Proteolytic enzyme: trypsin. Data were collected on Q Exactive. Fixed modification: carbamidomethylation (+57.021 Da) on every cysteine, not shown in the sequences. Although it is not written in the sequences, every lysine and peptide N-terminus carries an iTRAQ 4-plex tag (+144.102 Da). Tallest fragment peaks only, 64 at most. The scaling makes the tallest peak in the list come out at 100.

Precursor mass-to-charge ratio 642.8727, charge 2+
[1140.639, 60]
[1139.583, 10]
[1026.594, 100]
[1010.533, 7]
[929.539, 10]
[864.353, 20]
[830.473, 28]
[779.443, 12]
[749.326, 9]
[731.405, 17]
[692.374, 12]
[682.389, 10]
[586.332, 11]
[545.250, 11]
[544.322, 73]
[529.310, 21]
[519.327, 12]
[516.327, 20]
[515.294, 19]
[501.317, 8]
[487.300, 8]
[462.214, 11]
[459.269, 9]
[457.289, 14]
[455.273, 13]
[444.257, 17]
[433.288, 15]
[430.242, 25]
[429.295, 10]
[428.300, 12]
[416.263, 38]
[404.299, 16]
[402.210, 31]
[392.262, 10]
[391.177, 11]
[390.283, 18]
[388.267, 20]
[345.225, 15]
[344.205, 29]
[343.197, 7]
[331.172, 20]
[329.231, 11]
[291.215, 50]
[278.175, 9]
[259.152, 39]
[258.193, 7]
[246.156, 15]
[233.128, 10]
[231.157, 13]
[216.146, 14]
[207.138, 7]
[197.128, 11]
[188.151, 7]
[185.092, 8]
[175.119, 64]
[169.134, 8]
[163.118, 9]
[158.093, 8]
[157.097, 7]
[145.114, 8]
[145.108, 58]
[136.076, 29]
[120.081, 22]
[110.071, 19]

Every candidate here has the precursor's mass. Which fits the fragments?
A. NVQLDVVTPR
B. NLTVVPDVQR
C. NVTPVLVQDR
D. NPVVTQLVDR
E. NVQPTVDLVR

D, sequence NPVVTQLVDR. Count of matched b and y ions: 3 for A, 3 for B, 4 for C, 7 for D and 3 for E.

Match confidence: 0.99
Fragment annotation: 175.119 is y1; 731.405 is y6; 830.473 is y7; 929.539 is y8; 1026.594 is y9; 259.152 is b1; 455.273 is b3; 158.093 is y1-NH3; 231.157 is a1; 343.197 is int TQL; 145.108 is cleaved tag